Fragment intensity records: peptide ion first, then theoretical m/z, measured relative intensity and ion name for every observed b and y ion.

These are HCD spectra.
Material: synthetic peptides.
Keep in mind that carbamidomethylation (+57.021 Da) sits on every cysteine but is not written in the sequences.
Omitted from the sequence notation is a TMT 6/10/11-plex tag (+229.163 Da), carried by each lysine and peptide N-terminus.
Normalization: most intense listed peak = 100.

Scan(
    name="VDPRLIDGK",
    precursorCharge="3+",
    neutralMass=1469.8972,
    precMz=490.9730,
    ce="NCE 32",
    Mz=[329.239,376.276,433.297,444.266,514.327,519.811,548.324,661.408,774.492],
    h=[2,1,10,85,100,1,3,1,2],
    annotation=["b(1)+","y(1)+","y(2)+","b(2)+","y(7)++","b(7)++","y(3)+","y(4)+","y(5)+"]
)

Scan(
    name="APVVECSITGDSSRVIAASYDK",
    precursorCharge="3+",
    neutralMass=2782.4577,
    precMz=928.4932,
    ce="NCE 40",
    Mz=[301.207,376.276,398.260,491.303,497.328,596.397,654.366,713.399,725.440,741.398,812.435,883.472,885.470,894.462,906.489,950.005,972.502,996.556,1030.020,1094.541,1095.625,1144.076,1186.634,1193.610,1204.602,1242.136,1358.682,1425.790,1698.886],
    h=[92,100,14,13,32,24,7,45,18,14,18,26,10,5,6,4,14,17,8,8,10,16,6,9,15,32,9,5,6],
    annotation=["b(1)+","y(1)+","b(2)+","y(2)+","b(3)+","b(4)+","y(3)+","y(11)++","b(5)+","y(4)+","y(5)+","y(6)+","b(6)+","b(15)++","y(15)++","y(16)++","b(7)+","y(7)+","y(17)++","y(18)++","y(8)+","y(19)++","b(9)+","y(20)++","b(21)++","y(21)++","b(11)+","y(11)+","y(14)+"]
)

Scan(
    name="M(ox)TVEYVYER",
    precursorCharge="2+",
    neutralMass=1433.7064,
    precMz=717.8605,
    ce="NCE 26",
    Mz=[175.119,304.162,377.206,467.225,478.253,566.293,577.322,706.364,729.357,858.399,869.428,957.468,968.496,1058.515,1131.559,1260.602],
    h=[100,5,26,6,6,7,8,33,42,12,27,49,46,55,18,44],
    annotation=["y(1)+","y(2)+","b(1)+","y(3)+","b(2)+","y(4)+","b(3)+","b(4)+","y(5)+","y(6)+","b(5)+","y(7)+","b(6)+","y(8)+","b(7)+","b(8)+"]
)

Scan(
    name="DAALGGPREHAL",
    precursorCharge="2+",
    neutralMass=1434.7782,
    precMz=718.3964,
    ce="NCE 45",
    Mz=[132.102,340.198,345.197,416.234,469.241,484.280,487.271,548.801,600.355,657.377,714.398,722.394,836.437,949.521,1020.559,1091.596],
    h=[5,26,100,59,5,16,78,5,40,38,44,10,16,8,7,32],
    annotation=["y(1)+","y(3)+","b(1)+","b(2)+","y(4)+","b(8)++","b(3)+","b(9)++","b(4)+","b(5)+","b(6)+","y(6)+","y(8)+","y(9)+","y(10)+","y(11)+"]
)

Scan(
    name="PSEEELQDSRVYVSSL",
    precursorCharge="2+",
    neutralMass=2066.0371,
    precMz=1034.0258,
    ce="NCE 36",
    Mz=[219.134,414.255,543.298,672.340,700.846,750.381,801.383,823.467,831.912,881.446,910.499,914.467,924.962,968.479,1042.525,1153.585,1157.552,1244.584,1266.669,1395.711,1524.754],
    h=[2,6,14,16,12,4,24,2,14,10,100,18,8,8,14,8,63,4,12,6,6],
    annotation=["y(2)+","b(2)+","b(3)+","b(4)+","b(10)++","b(11)++","b(5)+","y(7)+","b(12)++","b(13)++","y(8)+","b(6)+","b(14)++","b(15)++","b(7)+","y(10)+","b(8)+","b(9)+","y(11)+","y(12)+","y(13)+"]
)

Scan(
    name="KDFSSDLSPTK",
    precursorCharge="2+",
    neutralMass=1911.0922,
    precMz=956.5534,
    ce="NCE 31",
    Mz=[376.276,477.323,569.811,574.376,587.428,626.353,661.408,669.869,702.455,768.919,774.492,849.523,889.519,936.555,976.551,1023.588,1063.583,1138.615,1210.652,1251.698,1325.679,1338.731,1536.831],
    h=[31,3,8,79,24,3,31,7,53,3,82,12,6,8,8,4,11,100,41,22,17,41,8],
    annotation=["y(1)+","y(2)+","b(6)++","y(3)+","b(1)+","b(7)++","y(4)+","b(8)++","b(2)+","b(10)++","y(5)+","b(3)+","y(6)+","b(4)+","y(7)+","b(5)+","y(8)+","b(6)+","y(9)+","b(7)+","y(10)+","b(8)+","b(10)+"]
)

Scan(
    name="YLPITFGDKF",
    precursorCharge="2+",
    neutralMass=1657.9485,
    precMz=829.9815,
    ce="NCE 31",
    Mz=[166.086,393.234,506.318,523.344,577.326,603.370,633.868,638.371,695.393,716.454,747.442,817.502,842.461,943.509,964.570,1021.592,1056.593,1136.619,1153.646,1266.729],
    h=[1,43,63,37,2,4,3,4,12,11,12,7,13,21,4,3,5,25,100,20],
    annotation=["y(1)+","b(1)+","b(2)+","y(2)+","y(8)++","b(3)+","y(9)++","y(3)+","y(4)+","b(4)+","b(9)++","b(5)+","y(5)+","y(6)+","b(6)+","b(7)+","y(7)+","b(8)+","y(8)+","y(9)+"]
)

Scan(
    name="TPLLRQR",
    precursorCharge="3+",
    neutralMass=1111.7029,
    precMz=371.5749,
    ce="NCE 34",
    Mz=[175.119,230.143,286.685,303.178,331.218,391.753,405.774,428.271,459.279,469.803,541.355,572.363,654.439,782.500],
    h=[45,2,6,22,100,65,25,2,3,11,46,2,5,5],
    annotation=["y(1)+","y(3)++","y(4)++","y(2)+","b(1)+","y(6)++","b(5)++","b(2)+","y(3)+","b(6)++","b(3)+","y(4)+","b(4)+","y(6)+"]
)

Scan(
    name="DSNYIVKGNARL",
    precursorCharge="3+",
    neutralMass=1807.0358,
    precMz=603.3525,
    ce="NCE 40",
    Mz=[132.102,288.203,345.197,359.240,432.229,444.285,473.283,493.819,530.305,546.272,550.361,631.893,639.877,668.387,688.914,709.335,725.409,732.430,760.927,822.419,887.562,921.488,986.631,1099.715],
    h=[3,7,61,9,19,9,4,15,24,100,13,9,46,12,6,99,32,49,34,44,12,17,17,6],
    annotation=["y(1)+","y(2)+","b(1)+","y(3)+","b(2)+","y(6)++","y(4)+","y(7)++","y(5)+","b(3)+","y(8)++","y(9)++","b(7)++","b(8)++","y(10)++","b(4)+","b(9)++","y(11)++","b(10)++","b(5)+","y(6)+","b(6)+","y(7)+","y(8)+"]
)

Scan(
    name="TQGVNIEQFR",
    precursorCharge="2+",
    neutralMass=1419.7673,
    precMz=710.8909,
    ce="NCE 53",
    Mz=[175.119,322.187,331.218,450.246,459.276,516.298,579.289,615.366,692.373,729.409,806.416,842.493],
    h=[91,16,52,23,45,100,7,39,2,50,2,3],
    annotation=["y(1)+","y(2)+","b(1)+","y(3)+","b(2)+","b(3)+","y(4)+","b(4)+","y(5)+","b(5)+","y(6)+","b(6)+"]
)